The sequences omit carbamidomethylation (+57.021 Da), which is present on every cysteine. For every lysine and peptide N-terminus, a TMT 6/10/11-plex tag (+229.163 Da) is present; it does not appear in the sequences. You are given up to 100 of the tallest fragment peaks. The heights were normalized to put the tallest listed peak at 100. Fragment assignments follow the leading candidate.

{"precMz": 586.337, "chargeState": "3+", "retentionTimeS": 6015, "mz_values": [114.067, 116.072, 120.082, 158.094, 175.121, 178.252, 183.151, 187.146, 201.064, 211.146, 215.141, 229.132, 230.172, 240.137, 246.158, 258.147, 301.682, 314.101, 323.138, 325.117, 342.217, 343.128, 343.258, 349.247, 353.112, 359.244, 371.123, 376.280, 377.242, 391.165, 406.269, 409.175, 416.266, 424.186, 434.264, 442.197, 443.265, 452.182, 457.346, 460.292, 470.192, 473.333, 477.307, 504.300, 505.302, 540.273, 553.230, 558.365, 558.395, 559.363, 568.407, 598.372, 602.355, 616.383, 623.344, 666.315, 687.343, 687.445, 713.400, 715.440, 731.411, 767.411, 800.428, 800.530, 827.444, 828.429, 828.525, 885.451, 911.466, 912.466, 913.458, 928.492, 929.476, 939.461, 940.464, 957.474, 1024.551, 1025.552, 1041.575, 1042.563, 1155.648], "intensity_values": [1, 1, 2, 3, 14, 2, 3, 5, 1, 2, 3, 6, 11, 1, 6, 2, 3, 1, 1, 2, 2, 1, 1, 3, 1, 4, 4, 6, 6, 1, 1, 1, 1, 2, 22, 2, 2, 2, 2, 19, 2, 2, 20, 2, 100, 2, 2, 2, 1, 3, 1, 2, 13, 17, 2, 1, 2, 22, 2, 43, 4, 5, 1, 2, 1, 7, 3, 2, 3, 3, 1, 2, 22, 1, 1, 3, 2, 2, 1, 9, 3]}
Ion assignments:
175.121,y1 +R
246.158,y2 +A
359.244,y3 +I
460.292,y4 +T
559.363,y5 +V
616.383,y6 +G
731.411,y7 +D
828.429,y8 +N[Ammonia-loss]
929.476,y9 +T
1042.563,y10 +I
1155.648,y11 +L
377.242,b1 +F
434.264,b2 +G
505.302,b3 +A
602.355,b4 +P
715.440,b5 +L
828.525,b6 +I
158.094,y1-NH3
229.132,y2-NH3
342.217,y3-NH3
443.265,y4-NH3
598.372,y6-H2O
713.400,y7-H2O
911.466,y9-H2O
1024.551,y10-H2O
349.247,a1
406.269,a2
477.307,a3
687.445,a5
800.530,a6
183.151,int PL-CO
187.146,int IT-CO
211.146,int PL
215.141,int IT
240.137,int GVT-H2O
258.147,int GVT
314.101,int TN[Ammonia-loss]D
371.123,int TN[Ammonia-loss]DG
120.082,Imm-F
230.172,intact tag
912.466,y9-H2O M+1
1025.552,y10-H2O M+1
Possible peptides: {"FGAPLITN[Ammonia-loss]DGVTIAR": "75%"}

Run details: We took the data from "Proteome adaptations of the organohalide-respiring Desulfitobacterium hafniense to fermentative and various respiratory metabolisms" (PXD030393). In terms of species, the sample is from Desulfitobacterium hafniense DCB-2. The sample: strain: DCB-2; material: cells; extract: OFF-Gel peptide fraction; fraction: 06. Proteolysis: trypsin. Instrument = Orbitrap Fusion Lumos; fragmentation = HCD.